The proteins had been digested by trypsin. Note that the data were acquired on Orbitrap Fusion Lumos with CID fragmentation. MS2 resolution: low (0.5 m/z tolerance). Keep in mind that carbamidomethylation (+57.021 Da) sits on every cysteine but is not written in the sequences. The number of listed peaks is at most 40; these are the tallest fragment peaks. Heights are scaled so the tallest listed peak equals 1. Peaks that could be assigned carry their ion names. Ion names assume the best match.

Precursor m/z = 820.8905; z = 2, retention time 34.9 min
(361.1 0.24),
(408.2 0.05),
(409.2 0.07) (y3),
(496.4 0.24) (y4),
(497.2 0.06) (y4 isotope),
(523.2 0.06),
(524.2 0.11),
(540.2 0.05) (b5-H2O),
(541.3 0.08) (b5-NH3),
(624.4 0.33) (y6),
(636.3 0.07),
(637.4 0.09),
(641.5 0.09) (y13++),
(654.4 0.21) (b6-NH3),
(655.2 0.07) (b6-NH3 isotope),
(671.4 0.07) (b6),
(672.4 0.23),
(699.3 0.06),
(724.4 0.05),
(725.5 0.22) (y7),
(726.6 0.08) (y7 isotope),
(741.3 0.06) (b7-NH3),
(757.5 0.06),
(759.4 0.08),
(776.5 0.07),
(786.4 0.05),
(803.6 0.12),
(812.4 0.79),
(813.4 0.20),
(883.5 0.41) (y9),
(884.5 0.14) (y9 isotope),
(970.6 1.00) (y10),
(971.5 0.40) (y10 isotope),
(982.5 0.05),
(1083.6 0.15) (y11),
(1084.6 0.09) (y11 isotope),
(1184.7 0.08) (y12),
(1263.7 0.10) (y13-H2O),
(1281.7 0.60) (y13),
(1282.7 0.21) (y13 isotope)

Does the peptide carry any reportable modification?
The answer is no.

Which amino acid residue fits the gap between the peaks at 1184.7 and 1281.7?
Gap of 97.0 observed, consistent with residue mass 97.1 for proline (P).

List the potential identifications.
MNNPTLSASTGASYAR 99%

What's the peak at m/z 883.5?
The annotation at m/z 883.5 is y9, which stands for the last 9 residues (ASTGASYAR), charge 1+.

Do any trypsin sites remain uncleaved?
No, none.

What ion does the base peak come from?
The ion y10 gives the peak at m/z 970.6; it corresponds to the last 10 residues (SASTGASYAR), charge 1+.